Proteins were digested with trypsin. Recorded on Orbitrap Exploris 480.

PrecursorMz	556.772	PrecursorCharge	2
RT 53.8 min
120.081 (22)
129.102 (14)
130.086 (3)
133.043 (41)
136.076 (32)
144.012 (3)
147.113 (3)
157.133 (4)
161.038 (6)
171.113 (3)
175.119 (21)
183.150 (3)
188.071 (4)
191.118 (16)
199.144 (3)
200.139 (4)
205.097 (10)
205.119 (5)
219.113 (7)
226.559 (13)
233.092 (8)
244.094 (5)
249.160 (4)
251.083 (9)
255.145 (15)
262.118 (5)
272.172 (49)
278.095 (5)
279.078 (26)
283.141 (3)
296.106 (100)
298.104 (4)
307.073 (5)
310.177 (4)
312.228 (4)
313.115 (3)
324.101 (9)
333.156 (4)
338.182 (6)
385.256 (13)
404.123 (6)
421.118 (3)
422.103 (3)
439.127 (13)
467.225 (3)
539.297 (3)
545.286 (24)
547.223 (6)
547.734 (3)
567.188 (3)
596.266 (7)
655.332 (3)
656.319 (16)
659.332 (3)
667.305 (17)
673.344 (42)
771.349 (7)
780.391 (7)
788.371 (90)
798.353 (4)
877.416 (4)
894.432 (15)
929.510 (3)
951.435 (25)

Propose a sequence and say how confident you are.
AFNLAEEYR 99%

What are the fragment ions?
120.081: imm. F; 136.076: imm. Y; 175.119: y(1); 191.118: a(2); 219.113: b(2); 333.156: b(3); 338.182: y(2); 467.225: y(3); 596.266: y(4); 667.305: y(5); 780.391: y(6); 894.432: y(7)

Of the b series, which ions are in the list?
b2 and b3.

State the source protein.
2-oxoacid:ferredoxin oxidoreductase, alpha subunit (Ferpe_1631, H9UDU7), residues 157 to 165.